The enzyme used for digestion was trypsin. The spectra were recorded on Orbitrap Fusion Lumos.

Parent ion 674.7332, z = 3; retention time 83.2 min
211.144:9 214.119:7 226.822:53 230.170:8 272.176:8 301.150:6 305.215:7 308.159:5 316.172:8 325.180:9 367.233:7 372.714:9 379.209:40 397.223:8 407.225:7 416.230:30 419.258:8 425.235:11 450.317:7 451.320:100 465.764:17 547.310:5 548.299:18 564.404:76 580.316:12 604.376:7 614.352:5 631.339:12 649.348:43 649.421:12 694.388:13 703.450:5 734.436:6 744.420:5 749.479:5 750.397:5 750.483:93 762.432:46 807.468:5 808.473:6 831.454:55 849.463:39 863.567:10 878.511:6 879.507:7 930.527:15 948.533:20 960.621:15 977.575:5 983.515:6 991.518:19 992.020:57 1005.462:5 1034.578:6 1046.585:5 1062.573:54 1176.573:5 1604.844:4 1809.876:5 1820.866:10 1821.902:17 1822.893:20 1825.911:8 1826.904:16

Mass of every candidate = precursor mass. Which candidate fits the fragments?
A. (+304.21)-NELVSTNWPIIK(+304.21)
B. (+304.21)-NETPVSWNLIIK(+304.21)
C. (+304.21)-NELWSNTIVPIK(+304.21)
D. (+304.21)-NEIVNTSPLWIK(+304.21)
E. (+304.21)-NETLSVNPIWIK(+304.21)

Answer: E
The number of matched b and y ions is 7 for A, 5 for B, 4 for C, 8 for D and 12 for E.

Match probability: 99%
Fragment annotation:
* 211.14 = PI internal
* 214.12 = VN internal
* 301.15 = SVN internal
* 305.22 = intact tag
* 367.23 = y3-17(2+)
* 397.22 = PIW internal
* 419.26 = b1
* 451.32 = y1
* 548.30 = b2
* 564.40 = y2
* 631.34 = b3-18
* 649.35 = b3
* 734.44 = a4
* 744.42 = b4-18
* 750.48 = y3
* 762.43 = b4
* 831.45 = b5-18
* 849.46 = b5
* 863.57 = y4
* 930.53 = b6-18
* 948.53 = b6
* 960.62 = y5
* 1034.58 = a7
* 1062.57 = b7